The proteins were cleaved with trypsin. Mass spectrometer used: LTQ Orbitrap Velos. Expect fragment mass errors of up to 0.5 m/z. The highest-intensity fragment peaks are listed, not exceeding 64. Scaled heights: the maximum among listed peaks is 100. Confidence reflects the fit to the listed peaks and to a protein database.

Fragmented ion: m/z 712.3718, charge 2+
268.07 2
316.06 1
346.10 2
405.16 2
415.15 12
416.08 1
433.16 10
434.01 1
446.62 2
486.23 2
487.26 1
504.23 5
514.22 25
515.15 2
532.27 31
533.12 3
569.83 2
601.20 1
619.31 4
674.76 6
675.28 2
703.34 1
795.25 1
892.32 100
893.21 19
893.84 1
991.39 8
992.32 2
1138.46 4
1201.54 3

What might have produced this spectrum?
{"VSVFVPPRDGFFG": "99%"}

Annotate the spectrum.
- 268.07: b3-H2O
- 415.15: b4-H2O
- 416.08: b4-H2O 13C
- 433.16: b4
- 434.01: b4 13C
- 504.23: a5
- 514.22: b5-H2O
- 532.27: b5
- 533.12: b5 13C
- 569.83: y10²⁺
- 619.31: y11²⁺
- 674.76: b12²⁺
- 892.32: y8
- 893.21: y8 13C
- 991.39: y9
- 992.32: y9 13C
- 1138.46: y10
- 1201.54: b11

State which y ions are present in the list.
y8, y9, y10 and y11.